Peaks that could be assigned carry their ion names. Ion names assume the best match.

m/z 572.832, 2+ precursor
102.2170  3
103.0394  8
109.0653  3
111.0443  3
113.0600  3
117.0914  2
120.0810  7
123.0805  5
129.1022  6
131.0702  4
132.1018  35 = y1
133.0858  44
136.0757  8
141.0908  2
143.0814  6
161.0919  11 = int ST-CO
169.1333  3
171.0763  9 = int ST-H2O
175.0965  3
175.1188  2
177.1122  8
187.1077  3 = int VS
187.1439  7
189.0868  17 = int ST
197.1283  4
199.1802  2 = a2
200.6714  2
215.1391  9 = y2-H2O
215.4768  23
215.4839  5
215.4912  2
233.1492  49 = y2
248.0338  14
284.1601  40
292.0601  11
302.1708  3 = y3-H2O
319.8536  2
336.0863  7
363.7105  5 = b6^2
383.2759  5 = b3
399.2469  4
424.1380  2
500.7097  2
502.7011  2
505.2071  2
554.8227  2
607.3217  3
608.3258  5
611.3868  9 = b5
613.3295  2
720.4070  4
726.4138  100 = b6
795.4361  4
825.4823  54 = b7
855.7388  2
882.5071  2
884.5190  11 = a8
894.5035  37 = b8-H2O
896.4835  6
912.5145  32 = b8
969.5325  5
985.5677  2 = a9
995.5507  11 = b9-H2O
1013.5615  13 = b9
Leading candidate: LLRLDDVSTL
ID confidence: confident, 99%
Mods: none | Monoisotopic mass: 1143.6499 Da | Cleavages seen: 6 of 9 | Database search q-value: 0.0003 | Observed mass: 1143.649 Da | Residues the ladder does not order: L1-R3, L4-D5

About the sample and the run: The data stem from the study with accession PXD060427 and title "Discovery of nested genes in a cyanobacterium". This one is from Synechocystis sp. PCC 6803. Sample details: strain: PCC 6803 wild type; material: cells; genotype: wild type carrying rhamnose-inducible FLAG-tagged protein plasmid; medium: CD medium, high-density cultivation; time: 24 h after rhamnose induction; extract: anti-FLAG co-immunoprecipitation eluate. The digesting enzyme was trypsin. Spectrometer: Q Exactive HF. The software merged each recognised isotope cluster into one peak at charge 1.